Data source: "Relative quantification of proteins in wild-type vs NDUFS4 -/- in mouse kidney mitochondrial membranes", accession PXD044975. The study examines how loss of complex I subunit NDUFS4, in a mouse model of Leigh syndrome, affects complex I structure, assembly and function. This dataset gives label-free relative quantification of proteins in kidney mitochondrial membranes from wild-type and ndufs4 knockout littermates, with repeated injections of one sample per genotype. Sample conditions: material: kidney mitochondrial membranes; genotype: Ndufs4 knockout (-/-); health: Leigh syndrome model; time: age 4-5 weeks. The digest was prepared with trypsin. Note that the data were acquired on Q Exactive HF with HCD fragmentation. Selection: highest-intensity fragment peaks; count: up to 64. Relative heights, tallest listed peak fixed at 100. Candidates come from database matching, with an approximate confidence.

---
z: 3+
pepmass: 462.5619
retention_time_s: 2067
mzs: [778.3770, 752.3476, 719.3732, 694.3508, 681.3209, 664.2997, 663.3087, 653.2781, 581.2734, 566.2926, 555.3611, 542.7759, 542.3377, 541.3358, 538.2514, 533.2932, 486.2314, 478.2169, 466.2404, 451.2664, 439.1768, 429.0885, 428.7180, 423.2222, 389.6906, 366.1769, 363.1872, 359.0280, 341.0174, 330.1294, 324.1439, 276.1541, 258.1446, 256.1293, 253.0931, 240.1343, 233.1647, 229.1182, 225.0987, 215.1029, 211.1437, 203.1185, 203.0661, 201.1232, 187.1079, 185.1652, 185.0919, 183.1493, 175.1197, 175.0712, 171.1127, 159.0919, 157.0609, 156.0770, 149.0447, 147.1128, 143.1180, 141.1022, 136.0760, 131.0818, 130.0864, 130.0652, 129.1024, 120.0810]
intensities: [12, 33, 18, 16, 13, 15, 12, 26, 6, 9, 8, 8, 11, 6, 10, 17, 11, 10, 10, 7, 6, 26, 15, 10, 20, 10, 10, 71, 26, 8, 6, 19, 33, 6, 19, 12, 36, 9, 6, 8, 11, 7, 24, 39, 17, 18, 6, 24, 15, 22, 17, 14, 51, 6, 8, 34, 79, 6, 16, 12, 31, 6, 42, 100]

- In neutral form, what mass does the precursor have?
  Multiplying (m/z − 1.00728) by 3 gives a neutral mass of 1384.664 Da.

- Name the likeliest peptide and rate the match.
  SDVIDHWASVEK (0.99)

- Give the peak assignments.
  129.10 y1-H2O
147.11 y1
258.14 y2-H2O
130.09 y1-NH3
203.07 b2
175.07 a2
276.15 y2
719.37 y6
533.29 y5
428.72 y7 2+
159.09 imm. W
486.23 y8 2+
366.18 int. IDH
542.78 y9 2+

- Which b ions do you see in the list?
  b2.

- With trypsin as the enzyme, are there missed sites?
  There are none.

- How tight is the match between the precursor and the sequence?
  The error is +1.1 ppm relative to the theoretical m/z of 462.5614.

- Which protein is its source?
  Acyl-coenzyme A synthetase ACSM2, mitochondrial (Acsm2, Q8K0L3), residues 48 to 59.